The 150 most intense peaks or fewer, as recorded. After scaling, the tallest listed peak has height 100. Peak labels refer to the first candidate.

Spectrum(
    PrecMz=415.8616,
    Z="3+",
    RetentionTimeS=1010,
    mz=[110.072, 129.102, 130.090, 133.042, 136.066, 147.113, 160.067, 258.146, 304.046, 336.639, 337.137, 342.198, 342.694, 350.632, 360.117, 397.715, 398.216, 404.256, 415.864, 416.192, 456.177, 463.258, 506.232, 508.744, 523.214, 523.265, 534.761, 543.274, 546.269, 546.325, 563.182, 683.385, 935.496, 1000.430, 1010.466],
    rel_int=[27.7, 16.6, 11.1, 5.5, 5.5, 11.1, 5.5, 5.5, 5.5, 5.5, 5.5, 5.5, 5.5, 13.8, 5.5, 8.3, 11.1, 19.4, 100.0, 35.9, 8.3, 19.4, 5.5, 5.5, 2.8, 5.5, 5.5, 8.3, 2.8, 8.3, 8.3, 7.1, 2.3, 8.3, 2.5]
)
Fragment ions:
110.072	Imm-H
129.102	y1-H2O
133.042	a1
147.113	y1
258.146	internal ASV
342.198	y7++
350.632	b5++
397.715	y8-H2O++
404.256	y4
415.864	precursor+++
456.177	b8-H2O++
463.258	y9++
534.761	y10-NH3++
543.274	y10++
546.325	y6
683.385	y7
First choice: C(cam)C(cam)LEHAASVAK (fairly confident)
Modifications: carbamidomethylation on C1 and carbamidomethylation on C2
Chemical formula: C50H84N16O17S2
Theoretical neutral mass: 1244.5642 Da
Bonds covered: 6 of 10
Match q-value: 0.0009
Precursor neutral mass: 1244.563 Da

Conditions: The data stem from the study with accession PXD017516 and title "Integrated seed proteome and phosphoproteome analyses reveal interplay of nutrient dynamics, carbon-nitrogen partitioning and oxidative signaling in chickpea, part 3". The sample was taken from Cicer arietinum. Proteolysis: trypsin. Acquisition instrument: TripleTOF 6600.